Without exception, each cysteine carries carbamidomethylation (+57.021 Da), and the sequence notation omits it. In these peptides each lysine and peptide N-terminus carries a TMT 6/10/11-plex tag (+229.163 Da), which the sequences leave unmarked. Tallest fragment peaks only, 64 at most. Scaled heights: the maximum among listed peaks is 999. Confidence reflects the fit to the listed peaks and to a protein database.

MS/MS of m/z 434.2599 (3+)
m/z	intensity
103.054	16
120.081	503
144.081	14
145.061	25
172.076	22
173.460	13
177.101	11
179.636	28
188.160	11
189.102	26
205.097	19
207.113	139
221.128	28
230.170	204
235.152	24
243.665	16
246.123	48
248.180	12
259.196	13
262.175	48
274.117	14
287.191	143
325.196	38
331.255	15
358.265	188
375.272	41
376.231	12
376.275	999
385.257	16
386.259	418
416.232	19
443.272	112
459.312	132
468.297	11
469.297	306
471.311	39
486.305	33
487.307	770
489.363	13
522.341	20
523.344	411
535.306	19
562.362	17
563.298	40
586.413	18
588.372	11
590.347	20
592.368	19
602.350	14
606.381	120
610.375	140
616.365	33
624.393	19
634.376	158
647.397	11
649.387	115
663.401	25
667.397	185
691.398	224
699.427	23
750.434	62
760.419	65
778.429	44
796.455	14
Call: GVTFGSFK (confidence 99%)
Modifications: only the fixed ones; Elemental formula: C56[13C]8H99N11[15N]2O15; Monoisotopic mass: 1299.7593 Da; Intensity explained: 85%; Bond coverage: 7 of 7; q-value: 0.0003; Measured neutral mass: 1299.758 Da
Interpreted peaks: [(376.275, "y1"), (487.307, "b3"), (120.081, "immonium F"), (386.259, "b2"), (523.344, "y2"), (469.297, "b3-H2O"), (691.398, "b5"), (230.170, "whole tag"), (358.265, "a2"), (667.397, "y4"), (634.376, "b4"), (287.191, "b1"), (610.375, "y3"), (459.312, "a3"), (606.381, "a4"), (649.387, "y4-H2O"), (760.419, "b6-H2O"), (750.434, "a6"), (262.175, "y2++"), (778.429, "b6"), (325.196, "y4-H2O++"), (616.365, "b4-H2O"), (145.061, "internal GS"), (663.401, "a5"), (205.097, "internal FG"), (592.368, "y3-H2O"), (796.455, "y5-H2O"), (259.196, "a1"), (177.101, "internal FG-CO")]

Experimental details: Species sampled: Arabidopsis thaliana. Recorded for this sample: material: seedling. Digest: trypsin. The mass spectrometer used was Q Exactive, with HCD as the fragmentation method.